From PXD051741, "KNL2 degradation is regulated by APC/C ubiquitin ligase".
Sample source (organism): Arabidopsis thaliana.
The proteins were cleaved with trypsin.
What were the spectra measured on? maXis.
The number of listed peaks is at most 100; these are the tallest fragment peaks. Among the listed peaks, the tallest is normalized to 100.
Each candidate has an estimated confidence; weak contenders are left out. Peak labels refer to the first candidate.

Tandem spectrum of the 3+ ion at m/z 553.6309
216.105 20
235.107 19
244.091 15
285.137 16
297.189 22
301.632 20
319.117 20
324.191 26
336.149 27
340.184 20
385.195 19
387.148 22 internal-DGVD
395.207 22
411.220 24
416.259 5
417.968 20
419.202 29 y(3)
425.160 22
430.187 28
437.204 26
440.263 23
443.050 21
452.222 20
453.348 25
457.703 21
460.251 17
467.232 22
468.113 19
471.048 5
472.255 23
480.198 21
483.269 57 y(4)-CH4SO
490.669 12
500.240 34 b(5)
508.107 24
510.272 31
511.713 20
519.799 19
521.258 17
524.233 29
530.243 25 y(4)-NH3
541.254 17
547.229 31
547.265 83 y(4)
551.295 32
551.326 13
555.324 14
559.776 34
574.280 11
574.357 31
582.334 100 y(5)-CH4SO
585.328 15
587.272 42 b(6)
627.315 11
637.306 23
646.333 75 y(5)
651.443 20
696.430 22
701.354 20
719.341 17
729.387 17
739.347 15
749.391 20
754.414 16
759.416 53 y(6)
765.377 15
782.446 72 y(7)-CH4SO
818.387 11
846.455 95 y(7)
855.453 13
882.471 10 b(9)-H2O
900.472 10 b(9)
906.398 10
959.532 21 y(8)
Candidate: LDGVDSLLSIVQM[Oxidation]PR
How sure: almost certain, 99%
Other contenders: none
PTMs: oxidation on M13
Mass error: -0.0 ppm
Intensity explained: 39%
Bonds covered: 8 of 14
Observed mass: 1657.871 Da